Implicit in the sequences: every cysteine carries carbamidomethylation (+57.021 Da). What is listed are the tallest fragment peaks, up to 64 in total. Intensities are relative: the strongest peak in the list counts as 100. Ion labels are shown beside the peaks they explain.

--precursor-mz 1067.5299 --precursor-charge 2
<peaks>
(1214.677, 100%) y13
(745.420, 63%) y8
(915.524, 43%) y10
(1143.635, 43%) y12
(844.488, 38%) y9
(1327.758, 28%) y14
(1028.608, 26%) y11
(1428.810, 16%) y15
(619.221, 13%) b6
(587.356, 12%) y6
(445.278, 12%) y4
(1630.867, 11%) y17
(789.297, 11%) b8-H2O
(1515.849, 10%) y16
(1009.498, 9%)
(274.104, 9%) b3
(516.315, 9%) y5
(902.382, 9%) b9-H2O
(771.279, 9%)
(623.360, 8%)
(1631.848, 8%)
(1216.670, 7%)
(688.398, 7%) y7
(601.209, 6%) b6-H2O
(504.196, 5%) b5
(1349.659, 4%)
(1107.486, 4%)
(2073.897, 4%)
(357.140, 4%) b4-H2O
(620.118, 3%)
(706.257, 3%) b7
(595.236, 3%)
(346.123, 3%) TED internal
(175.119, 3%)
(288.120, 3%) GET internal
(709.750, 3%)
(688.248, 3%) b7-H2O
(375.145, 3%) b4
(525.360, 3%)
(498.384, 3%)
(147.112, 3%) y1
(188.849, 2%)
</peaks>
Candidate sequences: {"SGETEDSTIADLAVGTAAGQIK": "99%"}
Share of listed intensity explained: 87%; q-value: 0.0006; From protein: Enolase (eno, Q9HXZ5); Organism: Pseudomonas aeruginosa; Observed mass: 2133.045 Da; Order not shown by the fragments: S1-E3, G19-I21

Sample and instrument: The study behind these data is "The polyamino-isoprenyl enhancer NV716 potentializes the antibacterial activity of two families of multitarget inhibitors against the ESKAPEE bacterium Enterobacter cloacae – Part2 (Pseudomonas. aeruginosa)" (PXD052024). The sample under study is from Pseudomonas aeruginosa BWHPSA046. Protein digestion was performed with trypsin. Mass spectrometer: Q Exactive Plus. Fragments with a clear isotope pattern were recalculated as singly charged ions.